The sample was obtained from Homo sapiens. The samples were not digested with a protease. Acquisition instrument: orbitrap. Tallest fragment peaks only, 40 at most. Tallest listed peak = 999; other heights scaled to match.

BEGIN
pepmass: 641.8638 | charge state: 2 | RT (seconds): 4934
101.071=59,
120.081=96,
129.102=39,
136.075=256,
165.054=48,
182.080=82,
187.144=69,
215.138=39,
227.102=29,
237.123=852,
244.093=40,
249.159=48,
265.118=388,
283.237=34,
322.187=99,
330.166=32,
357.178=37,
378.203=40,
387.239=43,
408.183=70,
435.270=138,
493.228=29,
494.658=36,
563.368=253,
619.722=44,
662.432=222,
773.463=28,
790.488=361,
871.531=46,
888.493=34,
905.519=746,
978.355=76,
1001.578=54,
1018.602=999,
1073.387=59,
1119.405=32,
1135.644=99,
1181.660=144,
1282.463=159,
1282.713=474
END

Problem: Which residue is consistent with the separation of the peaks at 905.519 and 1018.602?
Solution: The distance between the peaks is 113.083, which fits the residue mass of leucine or isoleucine (L/I), 113.084.

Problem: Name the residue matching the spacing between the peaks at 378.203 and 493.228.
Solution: Spacing 115.025 -> aspartate (D), residue mass 115.027.

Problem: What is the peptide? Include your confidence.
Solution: TYLDQVKIRF
Confidence in the match: confident, 99%

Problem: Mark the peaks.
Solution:
322.187,y2
435.270,y3
563.368,y4
662.432,y5
790.488,y6
905.519,y7
1018.602,y8
1181.660,y9
265.118,b2
378.203,b3
493.228,b4
773.463,y6-NH3
387.239,y6-NH3++
888.493,y7-NH3
1001.578,y8-NH3
237.123,a2
1282.713,precursor
244.093,DQ internal
357.178,LDQ internal
101.071,imm Q
120.081,imm F
136.075,imm Y

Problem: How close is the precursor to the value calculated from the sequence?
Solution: By calculation the m/z is 641.8613, which means an error of +3.8 ppm.

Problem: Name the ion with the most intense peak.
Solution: It is y8 at m/z 1018.602: the last 8 residues (LDQVKIRF), charge 1+.